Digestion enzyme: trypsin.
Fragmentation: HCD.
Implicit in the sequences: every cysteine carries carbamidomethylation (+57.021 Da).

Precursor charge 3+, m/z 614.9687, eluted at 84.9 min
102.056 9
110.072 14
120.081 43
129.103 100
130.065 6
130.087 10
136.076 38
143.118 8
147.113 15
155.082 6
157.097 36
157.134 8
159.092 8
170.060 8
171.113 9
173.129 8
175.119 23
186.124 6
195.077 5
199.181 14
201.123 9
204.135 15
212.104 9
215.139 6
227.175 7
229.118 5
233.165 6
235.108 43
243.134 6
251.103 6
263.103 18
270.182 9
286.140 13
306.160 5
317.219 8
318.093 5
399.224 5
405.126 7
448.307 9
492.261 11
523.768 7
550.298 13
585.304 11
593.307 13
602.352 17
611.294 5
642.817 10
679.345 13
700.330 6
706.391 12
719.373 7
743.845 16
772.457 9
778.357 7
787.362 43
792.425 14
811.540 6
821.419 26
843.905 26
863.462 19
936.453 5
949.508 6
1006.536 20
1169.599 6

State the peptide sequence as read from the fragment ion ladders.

Precursor m/z = 614.9687, charge = 3+, neutral mass = 1841.884 Da.

In the y series, reading runs from the C-terminus and begins at water plus a proton (19.018):
y1 175.119: +156.101 = R
y2 306.160: +131.041 = M
y4 492.261: +186.101 = a mass that would fit S + V
y5 593.307: +101.046 = T
y6 706.391: +113.084 = L/I
y7 821.419: +115.028 = D
y8 949.508: +128.089 = K
y9 1006.536: +57.028 = G
y10 1169.599: +163.063 = Y
From the final y ion to the full peptide (MH+): 673.29 = an unresolved gap

We read the b series from the N-terminus, starting from a proton (1.007):
b 157.097: +156.090 = a mass that would fit R, or G + V
b 270.182: +113.085 = L/I

From b 270.182, y 1169.599 and the neutral mass: 404.12 = an unresolved gap

Reading, N- to C-terminus: [gap 156.090]L[gap 404.12]YGKDLT[gap 186.101]MR (unresolved stretches are given as masses). L is written for L/I.

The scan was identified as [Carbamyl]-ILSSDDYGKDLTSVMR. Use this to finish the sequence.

156.090 = [Carbamyl]-I (calculated 156.090)
404.12 = SSDD (calculated 404.118)
186.101 = SV (calculated 186.100)
The whole peptide comes to 1841.883 Da, against 1841.884 measured.

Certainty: 99%
Explained peaks: a1 129.10; imm Y 136.08; b1 157.10; LS-CO internal 173.13; y1 175.12; GK internal 186.12; LS internal 201.12; LT internal 215.14; DL internal 229.12; b2 270.18; y2 306.16; SDD internal 318.09; SSDD internal 405.13; y4 492.26; y10(2+) 585.30; y5 593.31; y11(2+) 642.82; y12(2+) 700.33; y6 706.39; y13(2+) 743.85; y14-H2O(2+) 778.36; y14(2+) 787.36; y7 821.42; y15(2+) 843.91; y8 949.51; y9 1006.54; y10 1169.60